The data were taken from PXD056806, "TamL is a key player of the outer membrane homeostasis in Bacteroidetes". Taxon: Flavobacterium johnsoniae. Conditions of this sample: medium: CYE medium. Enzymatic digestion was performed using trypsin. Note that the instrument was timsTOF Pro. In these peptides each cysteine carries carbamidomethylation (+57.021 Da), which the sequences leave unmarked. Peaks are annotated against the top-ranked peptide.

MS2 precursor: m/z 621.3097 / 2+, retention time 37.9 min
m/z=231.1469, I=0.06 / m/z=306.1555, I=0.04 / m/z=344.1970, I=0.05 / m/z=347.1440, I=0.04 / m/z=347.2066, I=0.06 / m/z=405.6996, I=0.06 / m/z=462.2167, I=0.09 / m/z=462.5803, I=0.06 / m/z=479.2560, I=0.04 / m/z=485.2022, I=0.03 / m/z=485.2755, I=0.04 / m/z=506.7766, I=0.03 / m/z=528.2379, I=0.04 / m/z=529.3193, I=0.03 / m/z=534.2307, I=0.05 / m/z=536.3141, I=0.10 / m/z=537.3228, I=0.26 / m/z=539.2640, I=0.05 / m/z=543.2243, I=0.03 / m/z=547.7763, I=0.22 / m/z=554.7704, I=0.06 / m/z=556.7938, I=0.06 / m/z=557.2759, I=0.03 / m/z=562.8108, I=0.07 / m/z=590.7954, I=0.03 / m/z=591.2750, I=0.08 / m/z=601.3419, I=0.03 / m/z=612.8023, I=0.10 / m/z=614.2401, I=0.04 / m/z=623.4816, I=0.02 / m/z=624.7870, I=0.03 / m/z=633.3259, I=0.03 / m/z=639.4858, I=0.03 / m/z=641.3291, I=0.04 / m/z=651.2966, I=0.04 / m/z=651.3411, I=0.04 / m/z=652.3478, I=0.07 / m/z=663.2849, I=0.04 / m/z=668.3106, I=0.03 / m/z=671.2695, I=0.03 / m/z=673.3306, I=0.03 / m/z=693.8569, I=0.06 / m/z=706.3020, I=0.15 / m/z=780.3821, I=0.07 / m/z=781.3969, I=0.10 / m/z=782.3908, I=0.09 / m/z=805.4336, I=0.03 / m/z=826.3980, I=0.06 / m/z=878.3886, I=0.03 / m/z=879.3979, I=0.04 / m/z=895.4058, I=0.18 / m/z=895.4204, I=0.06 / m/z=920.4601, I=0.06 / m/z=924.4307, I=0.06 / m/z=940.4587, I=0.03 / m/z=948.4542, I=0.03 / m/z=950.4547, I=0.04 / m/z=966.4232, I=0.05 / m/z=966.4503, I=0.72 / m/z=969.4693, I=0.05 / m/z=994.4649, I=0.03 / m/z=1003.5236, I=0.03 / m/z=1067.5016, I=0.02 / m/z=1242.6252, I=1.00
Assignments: [(536.31, "y4"), (651.34, "y5"), (780.38, "y6"), (895.42, "y7"), (966.45, "y8"), (547.78, "y9(2+)"), (347.21, "b3"), (591.28, "b5"), (706.30, "b6"), (1067.50, "b9"), (878.39, "y7-NH3"), (539.26, "y9-NH3(2+)"), (612.80, "p-NH3(2+)")]
Putative peptide: FKADEN[Deamidated]TIFR (confidence 99%)
Elemental formula: C56H84N14O18
Matched intensity: 32%
Backbone bonds with an ion: 7 of 9
From protein: Outer membrane receptor for ferrienterochelin and colicins (SAMN05444388_108106, A0A1M5RDD6)
Organism: Flavobacterium johnsoniae
Neutral mass: 1240.605 Da
Order taken from the database: T7-F9